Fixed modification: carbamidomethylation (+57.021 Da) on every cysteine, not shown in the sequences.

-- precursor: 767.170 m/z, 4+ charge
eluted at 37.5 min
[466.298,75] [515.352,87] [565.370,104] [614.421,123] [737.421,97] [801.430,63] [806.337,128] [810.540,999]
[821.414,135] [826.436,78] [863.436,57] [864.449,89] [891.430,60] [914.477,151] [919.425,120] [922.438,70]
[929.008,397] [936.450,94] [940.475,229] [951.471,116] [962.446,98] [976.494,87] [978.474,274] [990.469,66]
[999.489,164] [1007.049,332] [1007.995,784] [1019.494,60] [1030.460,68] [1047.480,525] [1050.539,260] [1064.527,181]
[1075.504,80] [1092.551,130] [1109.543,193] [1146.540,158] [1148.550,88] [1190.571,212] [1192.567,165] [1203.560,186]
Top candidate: ASTNPNKLNLGVGAYRDENLQPVVLGVVK 0.90
Mods: none; Monoisotopic mass: 3064.6669 Da; Bonds covered: 9 of 28; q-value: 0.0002; Source protein: Aspartate aminotransferase (PPAR00522_LOCUS18601, A0A7S0YPE3); Location: 69-97
Explained peaks:
[466.298,75] [internal PVVLG] [515.352,87] [y5] [565.370,104] [internal PVVLGV] [614.421,123] [y6] [737.421,97] [unassigned] [801.430,63] [unassigned] [806.337,128] [unassigned] [810.540,999] [y8]
[821.414,135] [unassigned] [826.436,78] [b8] [863.436,57] [unassigned] [864.449,89] [unassigned] [891.430,60] [unassigned] [914.477,151] [unassigned] [919.425,120] [unassigned] [922.438,70] [unassigned]
[929.008,397] [y17++] [936.450,94] [unassigned] [940.475,229] [b9] [951.471,116] [unassigned] [962.446,98] [unassigned] [976.494,87] [unassigned] [978.474,274] [unassigned] [990.469,66] [unassigned]
[999.489,164] [b19-NH3++] [1007.049,332] [y19++] [1007.995,784] [b19++] [1019.494,60] [unassigned] [1030.460,68] [unassigned] [1047.480,525] [unassigned] [1050.539,260] [unassigned] [1064.527,181] [b20++]
[1075.504,80] [unassigned] [1092.551,130] [unassigned] [1109.543,193] [unassigned] [1146.540,158] [unassigned] [1148.550,88] [unassigned] [1190.571,212] [unassigned] [1192.567,165] [unassigned] [1203.560,186] [unassigned]

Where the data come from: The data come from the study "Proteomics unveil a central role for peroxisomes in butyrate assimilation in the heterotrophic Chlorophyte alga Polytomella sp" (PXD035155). The sample originates from Polytomella sp. SAG 198.80. Sample conditions: strain: SAG 198.80; material: cells; medium: HAP medium with acetate (1 gC/L); time: exponential growth phase. The peptides come from proteins digested with trypsin. Tandem mass spectra were obtained on Q Exactive HF.